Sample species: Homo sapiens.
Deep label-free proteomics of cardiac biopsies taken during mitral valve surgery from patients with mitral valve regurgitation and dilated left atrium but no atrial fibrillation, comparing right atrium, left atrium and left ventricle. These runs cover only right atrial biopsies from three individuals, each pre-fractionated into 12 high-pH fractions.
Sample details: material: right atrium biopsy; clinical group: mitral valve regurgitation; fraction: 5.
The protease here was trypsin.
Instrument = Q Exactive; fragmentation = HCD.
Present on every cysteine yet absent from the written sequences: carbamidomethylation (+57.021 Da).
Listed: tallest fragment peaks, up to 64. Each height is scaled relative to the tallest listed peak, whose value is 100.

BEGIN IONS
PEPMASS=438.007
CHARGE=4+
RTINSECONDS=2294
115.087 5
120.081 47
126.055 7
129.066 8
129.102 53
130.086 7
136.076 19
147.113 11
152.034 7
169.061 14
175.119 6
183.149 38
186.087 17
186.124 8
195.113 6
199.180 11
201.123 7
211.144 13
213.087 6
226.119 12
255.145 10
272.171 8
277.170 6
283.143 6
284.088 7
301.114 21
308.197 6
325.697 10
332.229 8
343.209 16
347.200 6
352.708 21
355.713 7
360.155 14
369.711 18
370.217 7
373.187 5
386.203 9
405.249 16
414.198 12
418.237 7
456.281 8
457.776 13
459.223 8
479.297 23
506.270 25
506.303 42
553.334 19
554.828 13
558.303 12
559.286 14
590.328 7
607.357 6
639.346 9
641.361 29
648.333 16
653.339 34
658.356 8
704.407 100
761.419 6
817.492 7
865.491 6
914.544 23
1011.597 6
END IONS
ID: GQDIKVPPPLPQFGKK
Confidence in the match: very high, 99%
Modifications: none
Molecular formula: C82H133N21O21
Calculated mass: 1747.9985 Da
Backbone bonds with an ion: 12 of 15
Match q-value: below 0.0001
Measured neutral mass: 1747.999 Da
Order not shown by the fragments: G1-Q2, K5-V6, G14-K15
Fragment ions: 704.407 [y6], 129.102 [y1-18], 120.081 [immonium F], 506.303 [y9^2], 183.149 [int PL-28], 641.361 [b6], 914.544 [y8], 479.297 [y4], 301.114 [b3], 352.708 [y6^2], 369.711 [b7^2], 186.087 [b2], 405.249 [int PPPL], 169.061 [b2-17], 211.144 [int PL], 554.828 [y10^2], 457.776 [y8^2], 558.303 [int PQFGK], 226.119 [int PQ], 414.198 [b4], 147.113 [y1], 386.203 [a4], 456.281 [int DIKV], 332.229 [y3], 186.124 [int GK], 284.088 [b3-17], 817.492 [y7], 370.217 [y10^3], 130.086 [y1-17], 590.328 [y5-17], 418.237 [b8^2], 607.357 [y5], 1011.597 [y9], 195.113 [int PP], 308.197 [int PPL], 373.187 [int PQF]
Probable second peptide in the scan: KAPDFVFYAPR [z=3] - 175.119 [y1], 272.171 [y2], 343.209 [y3], 506.270 [y4], 559.286 [b5], 653.339 [y5], 658.356 [b6]